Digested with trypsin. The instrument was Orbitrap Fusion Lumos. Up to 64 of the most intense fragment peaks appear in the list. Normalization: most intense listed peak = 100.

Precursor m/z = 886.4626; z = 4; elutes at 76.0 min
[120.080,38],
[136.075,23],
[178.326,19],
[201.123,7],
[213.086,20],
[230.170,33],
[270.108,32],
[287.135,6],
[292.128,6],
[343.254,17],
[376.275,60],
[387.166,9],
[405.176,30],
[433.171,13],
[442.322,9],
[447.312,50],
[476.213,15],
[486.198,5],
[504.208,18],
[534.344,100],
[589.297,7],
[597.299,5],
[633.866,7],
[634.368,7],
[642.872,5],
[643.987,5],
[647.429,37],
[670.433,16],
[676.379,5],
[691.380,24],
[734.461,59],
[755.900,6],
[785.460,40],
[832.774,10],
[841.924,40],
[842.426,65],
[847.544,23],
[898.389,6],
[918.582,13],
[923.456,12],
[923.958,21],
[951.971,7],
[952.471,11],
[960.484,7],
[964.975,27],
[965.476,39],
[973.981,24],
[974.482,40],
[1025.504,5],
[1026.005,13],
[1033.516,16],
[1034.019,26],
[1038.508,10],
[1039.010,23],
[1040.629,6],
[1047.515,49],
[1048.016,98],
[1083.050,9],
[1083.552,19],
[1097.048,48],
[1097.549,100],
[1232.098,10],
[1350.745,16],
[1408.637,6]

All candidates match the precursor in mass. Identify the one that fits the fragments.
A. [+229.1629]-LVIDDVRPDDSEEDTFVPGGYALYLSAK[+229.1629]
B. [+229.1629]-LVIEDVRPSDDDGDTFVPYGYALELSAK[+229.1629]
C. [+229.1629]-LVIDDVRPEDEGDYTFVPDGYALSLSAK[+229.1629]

C: [+229.1629]-LVIDDVRPEDEGDYTFVPDGYALSLSAK[+229.1629].

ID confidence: 99%
Peak annotations: 120.080 -> immonium F; 136.075 -> immonium Y; 201.123 -> internal LS; 213.086 -> internal PD; 230.170 -> whole tag; 270.108 -> internal PDG; 292.128 -> internal GYA; 343.254 -> b1; 376.275 -> y1; 433.171 -> internal PDGY; 442.322 -> b2; 447.312 -> y2; 504.208 -> internal PDGYA; 534.344 -> y3; 633.866 -> b9^2+; 634.368 -> b9^2+ iso1; 647.429 -> y4; 670.433 -> b4; 691.380 -> b10^2+; 734.461 -> y5; 755.900 -> b11^2+; 785.460 -> b5; 841.924 -> b13^2+; 842.426 -> b13^2+ iso1; 847.544 -> y6; 918.582 -> y7; 923.456 -> b14^2+; 923.958 -> b14^2+ iso1; 964.975 -> b15-H2O^2+; 965.476 -> b15-H2O^2+ iso1; 973.981 -> b15^2+; 974.482 -> b15^2+ iso1; 1038.508 -> b16-H2O^2+; 1039.010 -> b16-NH3^2+; 1040.629 -> b7; 1047.515 -> b16^2+; 1048.016 -> b16^2+ iso1; 1097.048 -> b17^2+; 1097.549 -> b17^2+ iso1; 1350.745 -> y11